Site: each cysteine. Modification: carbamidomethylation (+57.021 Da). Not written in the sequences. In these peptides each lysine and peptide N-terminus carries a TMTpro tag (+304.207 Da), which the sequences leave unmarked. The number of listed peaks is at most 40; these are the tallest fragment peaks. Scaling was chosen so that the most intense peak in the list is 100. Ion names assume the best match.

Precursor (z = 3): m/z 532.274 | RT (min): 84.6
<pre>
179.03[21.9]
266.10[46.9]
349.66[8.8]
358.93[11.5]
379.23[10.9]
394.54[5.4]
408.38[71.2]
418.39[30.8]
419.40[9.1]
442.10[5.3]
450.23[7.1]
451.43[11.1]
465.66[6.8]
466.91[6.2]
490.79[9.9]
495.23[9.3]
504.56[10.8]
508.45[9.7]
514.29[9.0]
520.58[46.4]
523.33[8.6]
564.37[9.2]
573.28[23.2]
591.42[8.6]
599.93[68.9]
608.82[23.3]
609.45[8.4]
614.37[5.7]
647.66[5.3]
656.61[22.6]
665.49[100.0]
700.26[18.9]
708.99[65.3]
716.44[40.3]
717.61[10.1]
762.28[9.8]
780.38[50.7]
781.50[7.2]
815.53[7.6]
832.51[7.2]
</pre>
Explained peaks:
mz,ion
179.03,y1 +C
266.10,y2 +S
379.23,y3 +L
450.23,y4 +A
780.38,y7 +DQS
418.39,b1 +L
716.44,b4 +PSN
358.93,b4^2
815.53,b5 +V
408.38,b5^2
573.28,b8^2 +DQS
608.82,b9^2 +A
708.99,b11^2 +LS
564.37,b8-H2O^2
599.93,b9-H2O^2
656.61,b10-H2O^2
665.49,b10^2 or y6
419.40,b1 M+1
717.61,b4 M+1
781.50,y7 M+1
Suggested sequence: LPSNVDQSALSC
Estimated probability: 99%
Modified residues: only the fixed ones
Cleavages seen: 7 of 11
Peptide ends: one end was not made by the enzyme
Order not shown by the fragments: P2-N4, D6-S8

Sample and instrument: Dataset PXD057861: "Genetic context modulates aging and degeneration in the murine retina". Organism: Mus musculus. Recorded for this sample: material: retina; mixed conditions: nine mouse strains at 4, 12 and 18 months, both sexes, plus pooled carrier channel. The proteins were cleaved with trypsin. Run on Orbitrap Eclipse, fragmented with CID. Fragment m/z values are accurate only to about 0.5.